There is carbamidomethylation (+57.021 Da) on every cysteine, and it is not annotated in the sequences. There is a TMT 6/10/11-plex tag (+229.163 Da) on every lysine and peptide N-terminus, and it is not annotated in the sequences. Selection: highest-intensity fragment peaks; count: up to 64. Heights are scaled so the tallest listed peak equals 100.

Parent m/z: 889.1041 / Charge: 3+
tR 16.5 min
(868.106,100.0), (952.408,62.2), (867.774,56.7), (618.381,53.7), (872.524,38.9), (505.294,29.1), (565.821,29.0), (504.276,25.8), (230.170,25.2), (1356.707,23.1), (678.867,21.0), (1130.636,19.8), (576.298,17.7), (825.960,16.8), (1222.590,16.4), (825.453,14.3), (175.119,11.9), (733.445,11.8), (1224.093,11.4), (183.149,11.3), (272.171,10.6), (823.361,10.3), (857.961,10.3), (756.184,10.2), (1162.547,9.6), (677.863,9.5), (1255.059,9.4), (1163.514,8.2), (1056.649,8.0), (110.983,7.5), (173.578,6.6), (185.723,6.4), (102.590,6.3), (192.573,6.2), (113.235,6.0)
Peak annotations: 175.119 y1; 504.276 y4; 1130.636 y8; 565.821 y8 2+; 1356.707 y10; 678.867 y10 2+; 576.298 b3; 823.361 b5; 952.408 b6; 1162.547 b8; 867.774 precursor-CH4SO 3+; 230.170 tag ion; 868.106 precursor-CH4SO 3+ iso1
Potential peptides:
- CSVCSEPIM[Oxidation]PEPGKDETVR (prob. 0.90)
Mods: oxidation on M9; Elemental formula: C105[13C]8H187N27[15N]2O38S3; Mass error: -2.2 ppm; Share of listed intensity explained: 57%; Backbone bonds with an ion: 8 of 18; Taxon: Gallus gallus

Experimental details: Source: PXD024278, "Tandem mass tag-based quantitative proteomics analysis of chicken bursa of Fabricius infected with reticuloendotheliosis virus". The sample material stems from Gallus gallus. Sample conditions: strain: specific-pathogen-free chicken; material: bursa of Fabricius; fraction: 5. Proteolysis was carried out with trypsin. Recorded with HCD fragmentation (instrument: Q Exactive Plus).